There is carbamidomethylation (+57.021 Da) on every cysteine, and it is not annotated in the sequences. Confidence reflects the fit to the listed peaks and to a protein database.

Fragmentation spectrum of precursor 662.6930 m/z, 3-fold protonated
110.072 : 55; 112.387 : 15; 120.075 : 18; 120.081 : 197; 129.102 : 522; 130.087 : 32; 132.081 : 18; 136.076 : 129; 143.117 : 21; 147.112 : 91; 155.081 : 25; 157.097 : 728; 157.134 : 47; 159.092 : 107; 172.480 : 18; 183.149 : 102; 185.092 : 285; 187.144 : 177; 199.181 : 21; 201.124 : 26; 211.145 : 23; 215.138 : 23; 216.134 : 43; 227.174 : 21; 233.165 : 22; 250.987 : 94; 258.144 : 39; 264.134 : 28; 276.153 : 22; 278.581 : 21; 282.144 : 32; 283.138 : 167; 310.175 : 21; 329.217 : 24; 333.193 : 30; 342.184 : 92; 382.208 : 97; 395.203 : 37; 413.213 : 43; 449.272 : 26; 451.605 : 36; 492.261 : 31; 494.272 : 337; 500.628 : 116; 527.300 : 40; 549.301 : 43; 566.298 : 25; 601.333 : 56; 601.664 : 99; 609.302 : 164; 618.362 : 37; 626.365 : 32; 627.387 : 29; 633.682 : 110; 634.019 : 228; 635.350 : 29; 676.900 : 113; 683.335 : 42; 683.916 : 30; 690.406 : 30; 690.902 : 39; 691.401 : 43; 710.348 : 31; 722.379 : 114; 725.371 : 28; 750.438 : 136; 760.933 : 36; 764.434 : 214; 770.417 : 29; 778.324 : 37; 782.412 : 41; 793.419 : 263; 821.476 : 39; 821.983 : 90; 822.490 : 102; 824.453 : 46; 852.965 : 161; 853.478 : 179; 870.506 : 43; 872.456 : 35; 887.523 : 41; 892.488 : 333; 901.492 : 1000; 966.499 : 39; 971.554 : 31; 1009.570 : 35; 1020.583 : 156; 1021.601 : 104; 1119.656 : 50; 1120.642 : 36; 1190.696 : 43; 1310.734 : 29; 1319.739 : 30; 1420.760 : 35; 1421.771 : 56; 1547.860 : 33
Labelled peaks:
- 395.203: y3
- 494.272: y4
- 609.302: y5
- 722.379: y6
- 793.419: y7
- 892.488: y8
- 1020.583: y9
- 1119.656: y10
- 1190.696: y11
- 1319.739: y12
- 1420.760: y13
- 824.453: y15 2+
- 852.965: y16 2+
- 901.492: y17 2+
- 601.333: y17 3+
- 633.682: y18 3+
- 185.092: b2
- 282.144: b3
- 566.298: b6
- 966.499: b10
- 264.134: b3-H2O
- 157.097: a2
- 155.081: internal-PG
- 201.124: internal-VT
- 283.138: internal-PGQ
- 382.208: internal-PGQV
- 136.076: immonium Y
- 601.664: y17 3+ M+1
- 634.019: y18 3+ M+1
- 1421.771: y13 M+1
Possible peptides: {"SPPGQVTEAVKVAIDVGYR": 0.99}
PTMs: none
Formula: C88H144N24O28
Theoretical neutral mass: 1985.0582 Da
Precursor mass error: -0.5 ppm
Share of listed intensity explained: 55%
Observed mass: 1985.057 Da

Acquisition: The sample derives from Homo sapiens. Digestion enzyme: trypsin. Fragmentation | HCD.